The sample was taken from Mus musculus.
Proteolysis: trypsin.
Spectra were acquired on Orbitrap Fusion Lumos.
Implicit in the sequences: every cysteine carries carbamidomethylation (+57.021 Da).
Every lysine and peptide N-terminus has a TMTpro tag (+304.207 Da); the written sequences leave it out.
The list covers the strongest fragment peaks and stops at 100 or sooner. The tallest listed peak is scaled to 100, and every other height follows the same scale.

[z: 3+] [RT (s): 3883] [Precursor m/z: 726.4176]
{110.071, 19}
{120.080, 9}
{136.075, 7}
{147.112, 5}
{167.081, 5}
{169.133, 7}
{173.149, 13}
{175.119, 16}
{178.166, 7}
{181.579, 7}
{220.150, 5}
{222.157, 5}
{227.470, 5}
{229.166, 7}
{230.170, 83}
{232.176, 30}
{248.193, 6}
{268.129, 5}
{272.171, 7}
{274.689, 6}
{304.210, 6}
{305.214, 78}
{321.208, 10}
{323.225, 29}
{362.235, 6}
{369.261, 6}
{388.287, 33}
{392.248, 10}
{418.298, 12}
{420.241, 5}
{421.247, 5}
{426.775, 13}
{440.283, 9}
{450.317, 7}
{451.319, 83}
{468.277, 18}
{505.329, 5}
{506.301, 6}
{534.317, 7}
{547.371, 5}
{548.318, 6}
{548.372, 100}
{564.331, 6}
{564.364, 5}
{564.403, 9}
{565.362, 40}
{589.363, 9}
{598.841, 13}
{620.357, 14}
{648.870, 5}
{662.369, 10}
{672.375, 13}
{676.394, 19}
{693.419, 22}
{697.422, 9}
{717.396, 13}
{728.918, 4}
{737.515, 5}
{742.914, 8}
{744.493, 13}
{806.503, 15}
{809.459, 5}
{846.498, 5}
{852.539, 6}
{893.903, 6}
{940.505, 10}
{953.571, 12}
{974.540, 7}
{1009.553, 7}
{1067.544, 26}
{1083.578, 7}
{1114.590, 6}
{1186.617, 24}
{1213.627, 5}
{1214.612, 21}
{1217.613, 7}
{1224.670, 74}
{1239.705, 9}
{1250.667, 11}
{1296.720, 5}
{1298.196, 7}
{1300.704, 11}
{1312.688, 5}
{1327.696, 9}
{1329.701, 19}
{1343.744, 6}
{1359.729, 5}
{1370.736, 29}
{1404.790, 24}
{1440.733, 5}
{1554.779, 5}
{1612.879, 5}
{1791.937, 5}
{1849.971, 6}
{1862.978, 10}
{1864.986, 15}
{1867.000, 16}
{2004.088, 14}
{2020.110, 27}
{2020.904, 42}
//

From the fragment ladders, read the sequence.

Given a precursor m/z of 726.4176 and a charge of 3+, the neutral mass equals 2176.231 Da.

From the C-terminus, the y series, with water plus one proton (19.018) as its origin:
y1 451.319: +432.301 = K(+304.21)
y2 565.362: +114.043 = N
y3 693.419: +128.057 = Q
y4 806.503: +113.084 = L/I
y5 953.571: +147.068 = F
y? 1440.733: +487.162 = a gap (residues unknown)
Delta (MH+ - last y): 736.51 = K(+304.21) with the terminal +304.21

b series, read from the N-terminus, starting from a proton (1.007):
b1 737.515: +736.508 = K(+304.21) with the terminal +304.21
b2 852.539: +115.024 = D
b? 1224.670: +372.131 = a gap (residues unknown)
b? 1612.879: +388.209 = a gap (residues unknown)
From the end of the b ladder to the whole peptide (MH+, less water): 546.35 = a gap that could be K(+304.21) + N

So far the sequence reads KD[372.131 Da]FLQNK, with masses in place of the unread parts. Leu and Ile weigh the same, so both are written L.

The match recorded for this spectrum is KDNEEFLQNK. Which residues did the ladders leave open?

NEE weighs 372.128, for the gap of 372.131.
The whole peptide comes to 2176.231 Da, against 2176.231 measured.

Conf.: almost certain
Peak annotations: imm(F) = 120.08 | cleaved tag = 305.21 | b1^2 = 369.26 | b2^2 = 426.78 | y1 = 451.32 | b4^2 = 548.32 | y2 = 565.36 | y3-NH3 = 676.39 | y3 = 693.42 | b1 = 737.52 | b7^2 = 742.91 | y4 = 806.50 | b2 = 852.54 | y5 = 953.57 | b5 = 1224.67 | y9 = 1440.73 | b8 = 1612.88